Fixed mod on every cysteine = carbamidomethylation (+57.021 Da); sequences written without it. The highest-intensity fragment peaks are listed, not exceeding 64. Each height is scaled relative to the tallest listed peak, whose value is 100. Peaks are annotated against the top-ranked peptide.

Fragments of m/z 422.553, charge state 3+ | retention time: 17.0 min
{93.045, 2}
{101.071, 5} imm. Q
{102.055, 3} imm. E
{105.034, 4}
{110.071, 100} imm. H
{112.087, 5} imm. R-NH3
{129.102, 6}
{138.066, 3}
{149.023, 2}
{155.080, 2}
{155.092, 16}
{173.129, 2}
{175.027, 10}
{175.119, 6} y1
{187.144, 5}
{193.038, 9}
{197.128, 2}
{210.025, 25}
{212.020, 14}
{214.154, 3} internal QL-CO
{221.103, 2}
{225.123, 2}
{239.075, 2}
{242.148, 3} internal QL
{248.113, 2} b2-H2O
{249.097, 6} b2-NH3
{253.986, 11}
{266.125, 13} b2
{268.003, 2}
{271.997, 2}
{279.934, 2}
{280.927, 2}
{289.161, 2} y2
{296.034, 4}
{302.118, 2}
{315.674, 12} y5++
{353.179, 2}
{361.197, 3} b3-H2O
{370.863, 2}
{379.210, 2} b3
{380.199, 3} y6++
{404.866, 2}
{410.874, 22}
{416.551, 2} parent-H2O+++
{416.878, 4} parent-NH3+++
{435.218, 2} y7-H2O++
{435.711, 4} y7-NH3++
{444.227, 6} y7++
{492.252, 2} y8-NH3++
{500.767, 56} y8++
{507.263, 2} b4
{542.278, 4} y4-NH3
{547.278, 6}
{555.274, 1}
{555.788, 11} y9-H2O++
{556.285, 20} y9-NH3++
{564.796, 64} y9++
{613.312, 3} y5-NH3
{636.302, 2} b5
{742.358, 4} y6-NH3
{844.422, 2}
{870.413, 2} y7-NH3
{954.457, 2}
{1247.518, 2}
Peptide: HQLQEANRNR
Match probability: 99%
Also possible: -
Calculated mass: 1264.6385 Da
Share of listed intensity explained: 68%
Cleavages seen: 7 of 9
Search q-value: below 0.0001
Taxon: Mus musculus
Measured neutral mass: 1264.637 Da
Order not shown by the fragments: A6-R8

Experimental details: Organisms in this study: Homo sapiens and Mus musculus. The protease here was trypsin. Mass spectrometer: Q Exactive.